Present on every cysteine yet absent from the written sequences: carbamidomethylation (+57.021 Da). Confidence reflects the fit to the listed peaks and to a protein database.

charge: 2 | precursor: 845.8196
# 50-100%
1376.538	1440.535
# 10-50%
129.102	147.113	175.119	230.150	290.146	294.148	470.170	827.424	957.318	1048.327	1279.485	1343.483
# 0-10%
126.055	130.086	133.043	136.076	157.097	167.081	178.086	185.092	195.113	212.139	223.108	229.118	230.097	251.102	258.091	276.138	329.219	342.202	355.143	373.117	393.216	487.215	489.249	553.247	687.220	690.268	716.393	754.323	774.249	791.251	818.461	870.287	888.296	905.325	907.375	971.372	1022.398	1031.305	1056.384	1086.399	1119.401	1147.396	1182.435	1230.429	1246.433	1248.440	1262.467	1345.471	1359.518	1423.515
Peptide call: YSPPCDGCSNCVM(ox)K
Assignment confidence: 99%
Mods: oxidation on M13 | Formula: C66H103N19O25S4 | Theoretical neutral mass: 1689.6255 Da | Error: -0.5 ppm | Explained intensity: 63% | Cleavages seen: 10 of 13 | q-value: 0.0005
Peak identities: 1376.538 [y12-CH4SO], 1440.535 [y12], 1279.485 [y11-CH4SO], 1343.483 [y11], 294.148 [y2], 470.170 [int PPCD], 230.150 [y2-CH4SO], 129.102 [y1-H2O], 147.113 [y1], 907.375 [y8-CH4SO], 1182.435 [y10-CH4SO], 136.076 [imm. Y], 971.372 [y8], 223.108 [a2], 1022.398 [y9-CH4SO], 130.086 [y1-NH3], 133.043 [imm. C(cam)], 355.143 [int PPC], 1246.433 [y10], 1423.515 [y12-NH3], 373.117 [int PCD], 1086.399 [y9], 276.138 [y2-H2O], 393.216 [y3], 251.102 [b2], 687.220 [int PPCDGC], 553.247 [y4], 329.219 [y3-CH4SO], 489.249 [y4-CH4SO], 754.323 [y6]

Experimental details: Species listed for the study: Spodoptera frugiperda and Trichoplusia ni. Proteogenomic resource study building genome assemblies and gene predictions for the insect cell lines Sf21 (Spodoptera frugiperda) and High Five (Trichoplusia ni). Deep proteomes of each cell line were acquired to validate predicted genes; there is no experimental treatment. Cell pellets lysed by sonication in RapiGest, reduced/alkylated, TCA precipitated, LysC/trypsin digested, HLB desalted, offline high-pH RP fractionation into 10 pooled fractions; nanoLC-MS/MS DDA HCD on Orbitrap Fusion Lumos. The sample: strain: Sf21; material: cells; extract: tryptic peptides, high pH reversed-phase prefractionated; method: MaxQuant Andromeda peak list, HCD FTMS. The digesting enzyme was trypsin. The peak lists were processed by MaxQuant, which moves fragments of known charge to their 1+ m/z.